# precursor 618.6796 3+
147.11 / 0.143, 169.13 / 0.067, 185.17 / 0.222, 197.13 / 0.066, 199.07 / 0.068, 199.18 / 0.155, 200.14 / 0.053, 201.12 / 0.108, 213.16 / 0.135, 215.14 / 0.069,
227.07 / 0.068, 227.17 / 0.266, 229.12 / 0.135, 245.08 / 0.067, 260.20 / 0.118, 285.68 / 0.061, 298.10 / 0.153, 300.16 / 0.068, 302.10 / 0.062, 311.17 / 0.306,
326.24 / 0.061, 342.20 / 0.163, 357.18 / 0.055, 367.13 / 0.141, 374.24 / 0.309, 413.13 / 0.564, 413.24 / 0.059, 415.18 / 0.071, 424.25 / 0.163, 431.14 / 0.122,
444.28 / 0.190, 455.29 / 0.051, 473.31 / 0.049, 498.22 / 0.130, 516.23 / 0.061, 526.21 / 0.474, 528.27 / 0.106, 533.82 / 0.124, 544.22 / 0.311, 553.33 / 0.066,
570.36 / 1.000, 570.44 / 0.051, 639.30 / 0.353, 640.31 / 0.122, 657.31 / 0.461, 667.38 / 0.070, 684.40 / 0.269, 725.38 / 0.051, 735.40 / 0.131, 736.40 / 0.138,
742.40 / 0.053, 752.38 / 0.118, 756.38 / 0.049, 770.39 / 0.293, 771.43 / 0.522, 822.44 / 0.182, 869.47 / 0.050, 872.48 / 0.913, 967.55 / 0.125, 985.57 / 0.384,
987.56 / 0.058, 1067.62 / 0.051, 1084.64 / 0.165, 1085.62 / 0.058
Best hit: EDADLLIVLTSNPVNLK
Probability correct: 99%
Modified residues: none
Error: +1.3 ppm
Intensity explained: 86%
Bond coverage: 14 of 16
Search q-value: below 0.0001
Protein match: protein-secreting ATPase (Bd1596, Q6MMN0)
Protein positions: 95-111
Species: Bdellovibrio bacteriovorus
Measured neutral mass: 1853.017 Da
Residues whose order the peaks leave open: E1-D2, A3-D4
Labelled peaks: 570.36 is y5+, 872.48 is y8+, 413.13 is b4-H2O+, 771.43 is y7+, 526.21 is b5-H2O+, 657.31 is b6+, 985.57 is y9+, 639.30 is b6-H2O+, 544.22 is b5+, 374.24 is y3+, 311.17 is int. NPV, 770.39 is b7+, 684.40 is y6+, 227.17 is int. LL, 185.17 is int. IV-CO, 1084.64 is y10+, 342.20 is int. DLL, 424.25 is int. PVNL, 199.18 is int. LL-CO, 298.10 is b3-H2O+, 147.11 is y1+, 229.12 is int. DL, 213.16 is int. IV, 967.55 is y9-H2O+, 533.82 is y10-H2O++, 431.14 is b4+, 260.20 is y2+, 752.38 is b7-H2O+, 201.12 is int. DL-CO, 415.18 is int. DADL, 667.38 is y6-NH3+, 215.14 is int. LT, 300.16 is int. ADL, 227.07 is b2-H2O+, 169.13 is int. PV-CO, 245.08 is b2+, 197.13 is int. PV, 553.33 is y5-NH3+, 302.10 is int. DAD, 285.68 is y5++, 516.23 is a5+, 326.24 is int. LIV, 413.24 is int. ADLL, 742.40 is a7+, 455.29 is int. DLLI, 869.47 is b8+, 473.31 is y4+

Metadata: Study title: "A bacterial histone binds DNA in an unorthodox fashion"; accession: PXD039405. Experimental condition: organism: Bdellovibrio bacteriovorus; material: cells; extract: whole cell extract; method: Q Exactive, HCD, 120 min gradient. The peptides come from proteins digested with trypsin. Fragmentation used: HCD.